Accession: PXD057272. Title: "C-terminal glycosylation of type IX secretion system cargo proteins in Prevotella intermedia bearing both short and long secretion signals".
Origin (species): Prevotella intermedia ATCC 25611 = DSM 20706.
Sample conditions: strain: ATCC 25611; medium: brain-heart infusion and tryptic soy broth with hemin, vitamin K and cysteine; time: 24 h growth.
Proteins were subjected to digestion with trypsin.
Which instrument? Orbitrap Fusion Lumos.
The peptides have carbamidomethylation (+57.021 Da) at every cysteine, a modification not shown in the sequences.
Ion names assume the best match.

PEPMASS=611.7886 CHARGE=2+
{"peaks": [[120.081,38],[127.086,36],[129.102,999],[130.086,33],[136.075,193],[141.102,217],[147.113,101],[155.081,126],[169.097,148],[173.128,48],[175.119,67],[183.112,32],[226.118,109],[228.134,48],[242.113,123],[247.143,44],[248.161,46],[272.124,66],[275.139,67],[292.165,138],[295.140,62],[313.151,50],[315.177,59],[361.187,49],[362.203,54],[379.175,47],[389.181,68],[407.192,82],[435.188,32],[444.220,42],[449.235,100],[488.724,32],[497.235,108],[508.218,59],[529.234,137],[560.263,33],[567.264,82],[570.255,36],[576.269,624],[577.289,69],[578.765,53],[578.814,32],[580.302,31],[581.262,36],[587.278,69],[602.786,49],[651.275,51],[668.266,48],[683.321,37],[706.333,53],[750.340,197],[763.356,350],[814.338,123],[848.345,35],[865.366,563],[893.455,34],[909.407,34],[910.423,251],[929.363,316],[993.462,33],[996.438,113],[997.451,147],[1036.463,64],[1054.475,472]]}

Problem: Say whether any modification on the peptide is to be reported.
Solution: None to report.

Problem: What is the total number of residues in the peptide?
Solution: The peptide has 12 residues.

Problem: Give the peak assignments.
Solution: 147.113 (y1), 248.161 (y2), 362.203 (y3), 449.235 (y4), 577.289 (y5), 706.333 (y6), 763.356 (y7), 910.423 (y8), 997.451 (y9), 1054.475 (y10), 576.269 (y11++), 169.097 (b2), 226.118 (b3), 313.151 (b4), 129.102 (y1-H2O), 130.086 (y1-NH3), 560.263 (y5-NH3), 1036.463 (y10-H2O), 567.264 (y11-H2O++), 295.140 (b4-H2O), 141.102 (a2), 602.786 (p-H2O++), 127.086 (internal PG-CO), 155.081 (internal PG), 242.113 (internal PGS), 389.181 (internal PGSF), 120.081 (immonium F)

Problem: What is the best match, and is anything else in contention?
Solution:
- APGSFGEQSNTK	99%

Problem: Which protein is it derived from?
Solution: Hydrophobe/amphiphile efflux-1 family RND transporter (CTM46_04675, A0A2D3LJT1), residues 217 to 228 (shared; other genes: 13).

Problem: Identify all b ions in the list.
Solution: b2, b3 and b4.

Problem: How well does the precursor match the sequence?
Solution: Compared with the calculated m/z (611.7886), the error amounts to +0.1 ppm.